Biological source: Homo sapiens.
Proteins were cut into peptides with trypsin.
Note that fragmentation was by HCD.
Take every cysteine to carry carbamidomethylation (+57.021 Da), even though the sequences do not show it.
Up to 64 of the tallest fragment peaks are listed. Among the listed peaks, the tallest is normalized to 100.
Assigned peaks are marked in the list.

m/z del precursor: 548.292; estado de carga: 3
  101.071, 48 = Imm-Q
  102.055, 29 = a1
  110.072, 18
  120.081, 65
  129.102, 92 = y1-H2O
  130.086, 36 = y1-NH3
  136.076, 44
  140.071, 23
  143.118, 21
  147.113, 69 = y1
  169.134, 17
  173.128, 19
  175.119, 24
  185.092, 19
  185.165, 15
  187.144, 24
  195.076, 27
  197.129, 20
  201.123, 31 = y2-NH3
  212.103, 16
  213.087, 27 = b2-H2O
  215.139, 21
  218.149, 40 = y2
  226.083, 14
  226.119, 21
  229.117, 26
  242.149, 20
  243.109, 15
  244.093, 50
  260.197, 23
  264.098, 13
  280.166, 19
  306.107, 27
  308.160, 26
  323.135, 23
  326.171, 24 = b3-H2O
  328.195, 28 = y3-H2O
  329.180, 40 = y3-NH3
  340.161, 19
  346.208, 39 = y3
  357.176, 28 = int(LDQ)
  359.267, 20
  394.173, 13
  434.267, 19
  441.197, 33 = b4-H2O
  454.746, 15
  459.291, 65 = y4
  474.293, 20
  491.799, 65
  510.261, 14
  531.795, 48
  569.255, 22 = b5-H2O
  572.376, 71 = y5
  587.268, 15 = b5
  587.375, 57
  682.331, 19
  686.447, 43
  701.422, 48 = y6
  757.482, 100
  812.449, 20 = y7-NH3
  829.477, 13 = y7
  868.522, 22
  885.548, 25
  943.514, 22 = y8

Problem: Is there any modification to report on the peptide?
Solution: No modifications to list.

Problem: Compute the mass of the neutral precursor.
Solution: 1641.854 Da, found by subtracting 1.00728 from the m/z and multiplying the difference by 3.

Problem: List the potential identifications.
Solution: ETLDQINQELIQAK
P(correct): 99%

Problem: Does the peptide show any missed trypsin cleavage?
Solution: Count: 0.